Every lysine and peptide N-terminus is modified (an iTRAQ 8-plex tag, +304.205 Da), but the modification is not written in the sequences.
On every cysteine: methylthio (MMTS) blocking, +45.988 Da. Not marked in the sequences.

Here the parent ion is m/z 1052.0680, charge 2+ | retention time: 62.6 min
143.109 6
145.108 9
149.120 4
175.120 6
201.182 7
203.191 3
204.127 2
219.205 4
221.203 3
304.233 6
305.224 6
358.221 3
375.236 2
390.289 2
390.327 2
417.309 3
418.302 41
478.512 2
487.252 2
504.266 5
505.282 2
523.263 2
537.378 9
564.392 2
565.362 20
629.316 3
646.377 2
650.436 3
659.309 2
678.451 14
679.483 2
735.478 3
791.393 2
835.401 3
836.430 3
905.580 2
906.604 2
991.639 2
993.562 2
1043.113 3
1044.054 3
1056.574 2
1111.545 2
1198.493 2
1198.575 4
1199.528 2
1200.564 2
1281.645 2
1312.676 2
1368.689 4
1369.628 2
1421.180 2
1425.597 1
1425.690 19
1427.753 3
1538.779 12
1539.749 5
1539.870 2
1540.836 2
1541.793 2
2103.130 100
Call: LFIGGLSFETTEESLR, probability 0.99
Modifications: only the fixed ones
Elemental formula: C88[13C]7H151N22[15N]O30
Monoisotopic mass: 2102.1202 Da
Precursor mass error: +0.6 ppm
Cleavages seen: 9 of 15
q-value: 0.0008
Taxon: Homo sapiens
Residues the ladder does not order: G5-L6, F8-E9, T10-E13, S14-L15
What each peak is:
y1	175.12
y3	375.24
y7	835.40
y9	1111.55
y10	1198.58
y12	1368.69
y13	1425.69
y14	1538.78
b1	418.30
b2	565.36
b3	678.45
b4	735.48
b6	905.58
y4-NH3	487.25
a2	537.38
parent	2103.13

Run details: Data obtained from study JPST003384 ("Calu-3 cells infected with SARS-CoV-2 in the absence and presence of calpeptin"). Material from Homo sapiens was analysed. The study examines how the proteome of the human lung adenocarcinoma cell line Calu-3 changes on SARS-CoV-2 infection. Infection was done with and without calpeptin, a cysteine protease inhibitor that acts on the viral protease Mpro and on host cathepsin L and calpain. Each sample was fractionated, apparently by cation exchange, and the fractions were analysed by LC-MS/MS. The digestion used trypsin. Instrument | TripleTOF 5600.